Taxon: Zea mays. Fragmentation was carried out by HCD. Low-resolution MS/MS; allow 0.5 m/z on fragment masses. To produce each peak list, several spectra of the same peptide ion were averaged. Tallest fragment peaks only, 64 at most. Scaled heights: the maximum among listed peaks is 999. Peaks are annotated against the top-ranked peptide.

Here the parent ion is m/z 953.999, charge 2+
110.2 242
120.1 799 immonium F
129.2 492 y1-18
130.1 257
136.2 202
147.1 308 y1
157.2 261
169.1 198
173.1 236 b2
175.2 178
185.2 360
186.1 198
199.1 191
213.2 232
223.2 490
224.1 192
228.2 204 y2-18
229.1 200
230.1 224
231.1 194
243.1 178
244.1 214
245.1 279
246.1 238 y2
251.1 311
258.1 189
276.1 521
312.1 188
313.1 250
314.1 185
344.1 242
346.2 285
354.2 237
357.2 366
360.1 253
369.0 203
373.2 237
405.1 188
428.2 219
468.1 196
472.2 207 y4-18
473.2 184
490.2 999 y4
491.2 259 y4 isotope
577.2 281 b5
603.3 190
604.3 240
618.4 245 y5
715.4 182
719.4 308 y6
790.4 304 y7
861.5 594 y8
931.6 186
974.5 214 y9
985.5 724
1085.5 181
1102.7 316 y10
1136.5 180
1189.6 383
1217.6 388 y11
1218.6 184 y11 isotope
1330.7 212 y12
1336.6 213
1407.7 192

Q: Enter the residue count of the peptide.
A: It has 17 residues.

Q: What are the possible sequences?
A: GDFQELDQIAATKPFVK
Posterior probability: 0.99
Next best: none

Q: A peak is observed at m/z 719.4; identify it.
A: At m/z 719.4 the ion is y6, which denotes the last 6 residues (TKPFVK), charge 1+.